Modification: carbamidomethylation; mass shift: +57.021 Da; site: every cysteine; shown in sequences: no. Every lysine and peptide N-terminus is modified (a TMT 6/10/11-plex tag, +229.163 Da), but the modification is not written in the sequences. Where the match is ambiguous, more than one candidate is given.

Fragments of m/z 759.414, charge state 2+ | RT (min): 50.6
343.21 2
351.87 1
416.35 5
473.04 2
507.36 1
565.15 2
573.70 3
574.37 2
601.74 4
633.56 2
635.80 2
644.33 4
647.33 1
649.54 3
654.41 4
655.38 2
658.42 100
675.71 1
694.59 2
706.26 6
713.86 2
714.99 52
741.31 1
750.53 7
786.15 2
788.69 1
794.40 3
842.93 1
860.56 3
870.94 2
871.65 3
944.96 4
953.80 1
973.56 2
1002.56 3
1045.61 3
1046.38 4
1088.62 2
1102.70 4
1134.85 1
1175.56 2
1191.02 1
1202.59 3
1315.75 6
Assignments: 658.42: y6+, 860.56: b7+, 973.56: b8+ +L, 1088.62: b9+ +D, 1202.59: b10+ +N, 1315.75: b11+ +I, 654.41: b5-H2O+, 644.33: a5+, 750.53: precursor-H2O++
Ranking:
1. IGNTGGMLDNILA | near certain
Modifications: only the fixed ones | Molecular formula: C62[13C]4H113N16[15N]O21S | Explained intensity: 50% | Backbone bonds with an ion: 5 of 12 | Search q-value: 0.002 | Protein: ATP-citrate synthase (ACLY, P53396) | Position in protein: 636-648 | Organism: Homo sapiens | Precursor neutral mass: 1516.813 Da | Cleavage: one end was not made by the enzyme

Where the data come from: The sample originates from Homo sapiens. The study evaluates how the choice of heating temperatures affects the sensitivity of the proteome integral solubility alteration (PISA) thermal shift assay. Human cell line lysate was treated with a ligand (here 10 mM NAD) or control, heated at selected temperatures (52 and 54 °C), and the soluble fractions were compared by TMT-based quantitative proteomics. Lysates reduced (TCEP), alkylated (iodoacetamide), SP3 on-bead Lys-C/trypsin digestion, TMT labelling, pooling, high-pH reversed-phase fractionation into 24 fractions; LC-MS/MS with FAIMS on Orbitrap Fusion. Protease used: trypsin. Fragmentation was carried out by CID, with Orbitrap Fusion as the instrument. Fragments were measured at unit resolution, so match them within 0.5 m/z.